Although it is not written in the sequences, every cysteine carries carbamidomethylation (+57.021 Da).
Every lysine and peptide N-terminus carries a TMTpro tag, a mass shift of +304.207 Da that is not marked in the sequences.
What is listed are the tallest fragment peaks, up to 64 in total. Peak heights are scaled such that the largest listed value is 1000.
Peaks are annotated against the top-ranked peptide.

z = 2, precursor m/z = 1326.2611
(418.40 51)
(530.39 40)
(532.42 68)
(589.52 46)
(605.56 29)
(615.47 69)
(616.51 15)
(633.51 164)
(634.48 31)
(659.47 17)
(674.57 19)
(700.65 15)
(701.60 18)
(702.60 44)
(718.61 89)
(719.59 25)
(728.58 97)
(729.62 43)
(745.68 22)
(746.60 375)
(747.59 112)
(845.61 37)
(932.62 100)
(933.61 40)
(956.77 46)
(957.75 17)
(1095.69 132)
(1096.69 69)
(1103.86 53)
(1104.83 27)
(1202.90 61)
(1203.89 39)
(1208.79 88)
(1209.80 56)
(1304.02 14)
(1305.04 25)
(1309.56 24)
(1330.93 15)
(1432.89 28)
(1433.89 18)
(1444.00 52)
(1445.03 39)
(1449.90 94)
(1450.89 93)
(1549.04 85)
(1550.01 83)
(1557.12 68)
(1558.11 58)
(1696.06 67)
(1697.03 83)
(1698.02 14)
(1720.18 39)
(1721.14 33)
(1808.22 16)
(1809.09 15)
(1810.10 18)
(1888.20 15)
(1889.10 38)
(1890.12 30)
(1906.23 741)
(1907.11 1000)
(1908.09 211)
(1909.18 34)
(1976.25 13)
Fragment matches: 530.39 (y4), 659.47 (y5 +E), 845.61 (y7 +SV), 932.62 (y8 +S), 1095.69 (y9 +Y), 1208.79 (y10 +L), 1449.90 (y12 +QL), 1549.04 (y13 +V), 1696.06 (y14 +F), 1906.23 (y16 +PL), 418.40 (b1 +L), 532.42 (b2 +N), 633.51 (b3 +T), 746.60 (b4 +I), 956.77 (b6 +PL), 1103.86 (b7 +F), 1202.90 (b8 +V), 1330.93 (b9 +Q), 1444.00 (b10 +L), 1557.12 (b11 +L), 1720.18 (b12 +Y), 1432.89 (y12-NH3), 1888.20 (y16-H2O), 1889.10 (y16-NH3), 615.47 (b3-H2O), 728.58 (b4-H2O), 1976.25 (b15-NH3), 605.56 (a3), 718.61 (a4), 634.48 (b3 M+1), 747.59 (b4 M+1), 933.61 (y8 M+1), 957.75 (b6 M+1), 1096.69 (y9 M+1), 1104.83 (b7 M+1), 1203.89 (b8 M+1), 1209.80 (y10 M+1), 1433.89 (y12-NH3 M+1), 1445.03 (b10 M+1), 1450.89 (y12 M+1), 1550.01 (y13 M+1), 1558.11 (b11 M+1), 1697.03 (y14 M+1), 1721.14 (b12 M+1), 1890.12 (y16-NH3 M+1), 1907.11 (y16 M+1)
Interpretation: LNTIPLFVQLLYSSVENIQR
Posterior probability: 0.99
Other possibilities: none found
Modified residues: only the fixed ones
Calculated monoisotopic mass: 2650.5019 Da
Precursor mass error: +2.2 ppm
Bonds covered: 14 of 19
From protein: Junction plakoglobin (JUP, P14923)
Position in protein: 583-602
Precursor neutral mass: 2650.508 Da

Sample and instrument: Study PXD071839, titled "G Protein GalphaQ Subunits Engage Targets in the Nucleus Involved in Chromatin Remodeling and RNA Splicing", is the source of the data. The biological source of the sample is Homo sapiens. Biotin labeling (500 µM, 1 h), streptavidin pulldown, on-bead trypsin digestion, TMT10plex labeling, high-pH reversed-phase fractionation into 8 fractions; nano-LC C18 on Orbitrap Fusion with multinotch SPS-MS3; Proteome Discoverer 2.4. Recorded for this sample: strain: HEK293A; material: cells; extract: streptavidin pulldown of biotinylated proteins; multiplexed conditions: Galphaq(Q209L)-TurboID, Galphaq(wild type)-TurboID, TurboID-CaaX control. The digestion used trypsin. Spectra from Orbitrap Fusion, fragmentation method CID. Low-resolution MS/MS; allow 0.5 m/z on fragment masses.